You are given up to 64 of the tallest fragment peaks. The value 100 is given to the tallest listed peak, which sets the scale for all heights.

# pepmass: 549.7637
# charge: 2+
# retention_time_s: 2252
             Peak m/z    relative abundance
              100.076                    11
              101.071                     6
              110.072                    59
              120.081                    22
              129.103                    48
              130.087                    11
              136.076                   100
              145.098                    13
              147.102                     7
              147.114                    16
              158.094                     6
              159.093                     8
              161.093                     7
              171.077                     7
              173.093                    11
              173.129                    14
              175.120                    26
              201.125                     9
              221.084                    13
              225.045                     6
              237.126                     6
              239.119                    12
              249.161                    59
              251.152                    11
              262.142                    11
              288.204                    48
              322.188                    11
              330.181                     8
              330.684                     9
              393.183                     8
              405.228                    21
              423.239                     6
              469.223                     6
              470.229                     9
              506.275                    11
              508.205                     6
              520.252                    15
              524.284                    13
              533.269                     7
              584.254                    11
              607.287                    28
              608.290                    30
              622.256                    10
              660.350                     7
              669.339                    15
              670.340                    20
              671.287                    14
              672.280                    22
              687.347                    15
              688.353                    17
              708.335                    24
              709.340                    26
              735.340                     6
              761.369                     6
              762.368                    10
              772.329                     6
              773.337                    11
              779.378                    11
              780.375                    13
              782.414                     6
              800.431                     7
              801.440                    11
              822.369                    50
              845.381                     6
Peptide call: YISLNDMDK (0.99)
Modifications: none
Calculated monoisotopic mass: 1097.5063 Da
Error: +5.9 ppm
Bond coverage: 7 of 8
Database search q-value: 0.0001
Species: Saccharomyces cerevisiae
Neutral mass: 1097.513 Da
Labelled peaks:
129.10,y_1-18
130.09,y_1-17
136.08,Y immonium
147.11,y_1
249.16,a_2
262.14,y_2
393.18,y_3
508.21,y_4
622.26,y_5
735.34,y_6
822.37,y_7
Further peaks fit a co-eluting peptide: ATIHTYLATSDM[Oxidation]FR, charge 3, m/z 548.27; its peaks: b_2 173.09, y_1 175.12, y_2 322.19, b_4 423.24, y_3 469.22, b_5 524.28, y_4 584.25, y_5 671.29, b_6 687.35, y_6 772.33, b_7 800.43

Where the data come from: Sample source (organism): Saccharomyces cerevisiae. Experimental condition: material: mitochondria; genotype: fmp40 deletion; method: Orbitrap Exploris 480, DDA positive mode. Digest: trypsin. Fragmented using HCD.